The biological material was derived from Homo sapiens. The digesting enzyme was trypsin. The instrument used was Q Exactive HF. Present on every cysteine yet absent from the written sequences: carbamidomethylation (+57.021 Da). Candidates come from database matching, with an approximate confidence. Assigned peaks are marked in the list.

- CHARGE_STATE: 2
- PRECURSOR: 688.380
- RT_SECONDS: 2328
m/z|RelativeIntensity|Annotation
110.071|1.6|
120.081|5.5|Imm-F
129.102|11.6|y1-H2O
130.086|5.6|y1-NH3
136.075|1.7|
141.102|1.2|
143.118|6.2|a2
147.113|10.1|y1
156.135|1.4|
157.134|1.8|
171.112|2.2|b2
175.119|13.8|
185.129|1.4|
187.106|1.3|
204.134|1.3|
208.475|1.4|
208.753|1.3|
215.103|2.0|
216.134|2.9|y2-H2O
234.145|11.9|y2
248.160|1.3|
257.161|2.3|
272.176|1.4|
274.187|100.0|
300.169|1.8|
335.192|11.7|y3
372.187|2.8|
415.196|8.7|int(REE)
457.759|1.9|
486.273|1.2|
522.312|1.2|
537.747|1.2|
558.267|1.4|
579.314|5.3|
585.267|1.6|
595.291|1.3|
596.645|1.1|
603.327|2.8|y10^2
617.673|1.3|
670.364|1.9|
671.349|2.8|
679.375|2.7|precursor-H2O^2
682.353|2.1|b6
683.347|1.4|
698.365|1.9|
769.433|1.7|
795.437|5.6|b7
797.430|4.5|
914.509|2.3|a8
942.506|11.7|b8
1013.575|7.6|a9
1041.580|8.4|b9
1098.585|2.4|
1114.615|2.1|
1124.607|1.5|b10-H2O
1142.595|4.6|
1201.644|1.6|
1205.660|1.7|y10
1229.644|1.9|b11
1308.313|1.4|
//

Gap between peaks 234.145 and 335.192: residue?
The distance between the peaks is 101.047, which fits the residue mass of threonine (T), 101.048.

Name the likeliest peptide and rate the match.
AVPREELFVTSK
ID confidence: 99%

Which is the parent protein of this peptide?
Aldo-keto reductase family 1 member A1 (AKR1A1, P14550), residues 69 to 80.

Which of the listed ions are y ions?
y1, y2, y3 and y10.